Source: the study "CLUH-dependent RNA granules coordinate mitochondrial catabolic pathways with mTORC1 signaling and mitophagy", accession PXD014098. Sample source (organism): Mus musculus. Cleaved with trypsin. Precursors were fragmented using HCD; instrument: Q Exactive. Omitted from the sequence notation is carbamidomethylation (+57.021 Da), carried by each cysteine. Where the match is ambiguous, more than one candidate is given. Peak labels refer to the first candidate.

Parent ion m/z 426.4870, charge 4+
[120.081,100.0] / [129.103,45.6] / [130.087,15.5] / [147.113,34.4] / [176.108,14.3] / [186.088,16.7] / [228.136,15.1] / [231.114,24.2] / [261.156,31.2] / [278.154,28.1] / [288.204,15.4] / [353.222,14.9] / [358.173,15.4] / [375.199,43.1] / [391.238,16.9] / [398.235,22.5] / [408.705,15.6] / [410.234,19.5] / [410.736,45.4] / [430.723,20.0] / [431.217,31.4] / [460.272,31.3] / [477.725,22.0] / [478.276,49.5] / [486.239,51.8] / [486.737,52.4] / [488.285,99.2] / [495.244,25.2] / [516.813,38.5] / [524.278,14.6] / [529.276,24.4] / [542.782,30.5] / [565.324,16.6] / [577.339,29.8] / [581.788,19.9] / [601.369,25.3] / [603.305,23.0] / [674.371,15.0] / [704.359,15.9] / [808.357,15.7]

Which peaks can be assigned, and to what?
120.081 immonium F
129.103 y1-H2O
130.087 y1-NH3
147.113 y1
228.136 int(LN)
261.156 y2
358.173 y3-NH3
375.199 y3
431.217 b7++
486.239 b8-H2O++
486.737 b8-H2O++ isotope
488.285 y4
495.244 b8++
529.276 int(DKRE)
542.782 b9-H2O++
601.369 y5

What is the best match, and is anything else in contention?
QDKREGFQLLLNNK
Estimated probability: 99%
Other possibilities: none found

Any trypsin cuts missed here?
2; cleavage was missed after K3 and R4.

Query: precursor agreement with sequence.
The theoretical value, m/z 426.4863, yields a relative error of +1.6 ppm.